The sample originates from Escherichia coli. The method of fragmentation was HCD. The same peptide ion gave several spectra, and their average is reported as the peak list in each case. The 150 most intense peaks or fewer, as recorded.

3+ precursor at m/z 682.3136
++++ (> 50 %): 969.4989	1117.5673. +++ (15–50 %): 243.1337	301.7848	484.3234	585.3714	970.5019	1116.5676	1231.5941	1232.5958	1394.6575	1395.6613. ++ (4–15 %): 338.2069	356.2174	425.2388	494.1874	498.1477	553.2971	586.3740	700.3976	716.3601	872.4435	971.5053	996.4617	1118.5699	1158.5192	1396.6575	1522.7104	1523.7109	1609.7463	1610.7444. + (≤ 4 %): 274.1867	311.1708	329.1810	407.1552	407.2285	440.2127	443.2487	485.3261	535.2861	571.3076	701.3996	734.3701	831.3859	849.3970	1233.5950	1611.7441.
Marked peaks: 243.13 = b(2), 274.19 = y(2), 338.21 = b(3)-H2O, 356.22 = b(3), 407.16 = internal QYD, 425.24 = b(4)-H3PO4, 484.32 = y(4), 485.33 = y(4) isotope, 553.30 = b(5)-H3PO4, 585.37 = y(5), 586.37 = y(5) isotope, 700.40 = y(6), 701.40 = y(6) isotope, 716.36 = b(6)-H3PO4, 831.39 = b(7)-H3PO4, 872.44 = y(8), 969.50 = y(9), 970.50 = y(9) isotope, 971.51 = y(9) 2nd isotope, 1116.57 = y(10), 1231.59 = y(11), 1232.60 = y(11) isotope, 1233.60 = y(11) 2nd isotope, 1394.66 = y(12), 1395.66 = y(12) isotope, 1396.66 = y(12) 2nd isotope, 1522.71 = y(13), 1523.71 = y(13) isotope
Rank 1: ELLS[Phospho]QYDFPGDDTPIVR, leaning or ELLSQY[Phospho]DFPGDDTPIVR, doubtful
These differ only in where the modification sits.